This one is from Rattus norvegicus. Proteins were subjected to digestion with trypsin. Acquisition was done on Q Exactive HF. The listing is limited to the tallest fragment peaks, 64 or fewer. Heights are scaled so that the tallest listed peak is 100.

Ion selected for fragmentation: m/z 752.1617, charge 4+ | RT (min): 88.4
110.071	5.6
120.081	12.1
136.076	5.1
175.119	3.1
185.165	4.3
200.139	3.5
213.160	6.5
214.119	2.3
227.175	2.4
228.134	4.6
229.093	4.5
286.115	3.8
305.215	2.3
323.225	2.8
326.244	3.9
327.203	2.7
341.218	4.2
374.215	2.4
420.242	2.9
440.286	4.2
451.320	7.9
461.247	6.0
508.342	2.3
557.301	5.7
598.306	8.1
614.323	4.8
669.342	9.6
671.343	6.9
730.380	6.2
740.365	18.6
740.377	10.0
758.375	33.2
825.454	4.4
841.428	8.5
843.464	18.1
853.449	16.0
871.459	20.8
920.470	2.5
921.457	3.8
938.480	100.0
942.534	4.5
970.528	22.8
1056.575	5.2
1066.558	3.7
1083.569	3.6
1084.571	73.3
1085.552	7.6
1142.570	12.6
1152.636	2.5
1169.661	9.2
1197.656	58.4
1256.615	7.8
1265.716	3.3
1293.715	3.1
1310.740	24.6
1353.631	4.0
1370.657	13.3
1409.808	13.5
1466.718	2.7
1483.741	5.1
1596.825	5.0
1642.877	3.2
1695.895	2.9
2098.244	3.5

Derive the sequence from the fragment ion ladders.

The precursor at m/z 752.1617 with charge 4+ has a neutral mass of 3004.618 Da.

Start at 19.018 (water plus a proton) and follow the y series from the C-terminus:
y1 175.119: +156.101 = R
y 374.215: +199.096 = perhaps A + Q (order unknown)
y 461.247: +87.032 = S
y 598.306: +137.059 = H
y 669.342: +71.036 = A
y 740.377: +71.035 = A
y 841.428: +101.051 = T
y 938.480: +97.052 = P
y 1085.552: +147.072 = F
y 1142.570: +57.018 = G
y 1256.615: +114.045 = N
y 1370.657: +114.042 = N
y 1483.741: +113.084 = L/I
y 1596.825: +113.084 = L/I
y 1695.895: +99.070 = V
End of the y ladder to MH+: 1309.73 = an open gap

b ladder as read from the N-terminus, with a proton (1.007) as the base:
b1 420.242: +419.235 = D with the terminal +304.21
b2 557.301: +137.059 = H
b3 614.323: +57.022 = G
b4 671.343: +57.020 = G
b5 758.375: +87.032 = S
b6 871.459: +113.084 = L/I
b7 970.528: +99.069 = V
b8 1084.571: +114.043 = N
b9 1197.656: +113.085 = L/I
b10 1310.740: +113.084 = L/I
b11 1409.808: +99.068 = V

These singly charged ions give only part of the sequence: (+304.21)-DHGGSLVNLLVLLNNGFPTAAHS[199.096]R. Mass does not tell L from I, so L stands for either.

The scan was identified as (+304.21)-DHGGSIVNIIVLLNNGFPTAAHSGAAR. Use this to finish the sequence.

Gap 199.096 -> GAA (199.096)
Whole peptide: calculated 3004.617 Da, measured 3004.618.

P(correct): 99%
Assigned peaks: {"y1": 175.119, "y4": 374.215, "y5": 461.247, "y6": 598.306, "y7": 669.342, "y8": 740.377, "y9": 841.428, "y10": 938.480, "y11": 1085.552, "y12": 1142.570, "y13": 1256.615, "y14": 1370.657, "y15": 1483.741, "y16": 1596.825, "y17": 1695.895, "b1": 420.242, "b2": 557.301, "b3": 614.323, "b4": 671.343, "b5": 758.375, "b6": 871.459, "b7": 970.528, "b8": 1084.571, "b9": 1197.656, "b10": 1310.740, "b11": 1409.808, "y10-H2O": 920.470, "y10-NH3": 921.457, "y14-NH3": 1353.631, "y15-NH3": 1466.718, "b5-H2O": 740.365, "b6-H2O": 853.449, "b8-H2O": 1066.558, "a5": 730.380, "a6": 843.464, "a7": 942.534, "a8": 1056.575, "a9": 1169.661, "internal IV-CO": 185.165, "internal NI-CO": 200.139, "internal IV": 213.160, "internal VN": 214.119, "internal II": 227.175, "internal NI": 228.134, "internal NN": 229.093, "internal NNG": 286.115, "internal IIV": 326.244, "internal IVN": 327.203, "internal NII": 341.218, "internal IVNI": 440.286, "H immonium": 110.071, "F immonium": 120.081, "intact tag": 305.215}